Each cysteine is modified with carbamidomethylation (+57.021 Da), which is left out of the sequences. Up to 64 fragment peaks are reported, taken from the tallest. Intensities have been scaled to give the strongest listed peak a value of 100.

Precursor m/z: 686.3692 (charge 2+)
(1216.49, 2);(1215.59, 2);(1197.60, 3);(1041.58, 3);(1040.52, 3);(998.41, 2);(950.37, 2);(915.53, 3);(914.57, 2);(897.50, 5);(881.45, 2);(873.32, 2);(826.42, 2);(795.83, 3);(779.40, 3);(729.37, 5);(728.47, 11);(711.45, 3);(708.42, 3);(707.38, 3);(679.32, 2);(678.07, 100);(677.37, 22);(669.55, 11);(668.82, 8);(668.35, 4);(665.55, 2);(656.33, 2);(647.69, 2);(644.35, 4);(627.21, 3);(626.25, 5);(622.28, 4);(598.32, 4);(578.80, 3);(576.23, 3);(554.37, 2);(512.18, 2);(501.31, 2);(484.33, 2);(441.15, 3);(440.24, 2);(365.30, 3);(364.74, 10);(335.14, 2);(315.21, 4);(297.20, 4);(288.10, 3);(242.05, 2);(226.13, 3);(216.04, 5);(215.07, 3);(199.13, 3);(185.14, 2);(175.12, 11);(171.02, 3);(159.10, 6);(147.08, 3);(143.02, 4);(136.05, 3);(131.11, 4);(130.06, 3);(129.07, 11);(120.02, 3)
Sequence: QSVE[+14.0157]ADINGLRR
Assignment confidence: high, 90%
Molecular formula: C56H98N20O20
Monoisotopic mass: 1370.7266 Da
Explained intensity: 33%
Neutral mass: 1370.724 Da
Labelled peaks: 175.12: y(1), 199.13: b(2)-NH3, 216.04: b(2), 297.20: b(3)-H2O, 315.21: b(3), 364.74: y(6) 2+, 440.24: b(4)-H2O, 441.15: b(4)-NH3, 484.33: y(4)-NH3, 512.18: b(5)-NH3, 578.80: y(10) 2+, 598.32: y(5)-NH3, 626.25: b(6)-H2O, 644.35: b(6), 677.37: precursor-H2O 2+, 711.45: y(6)-NH3, 728.47: y(6), 826.42: y(7)-NH3, 897.50: y(8)-NH3, 914.57: y(8), 1040.52: y(9)-NH3, 1041.58: b(10), 1197.60: b(11)

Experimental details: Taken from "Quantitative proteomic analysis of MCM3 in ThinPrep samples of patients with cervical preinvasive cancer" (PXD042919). Sample organism: Homo sapiens. Sample conditions: material: cervical cytology cells (ThinPrep liquid-based sample); method: Orbitrap Fusion, DDA. Peptides were generated by digestion with trypsin. The fragment scans are low resolution (about ±0.5 m/z).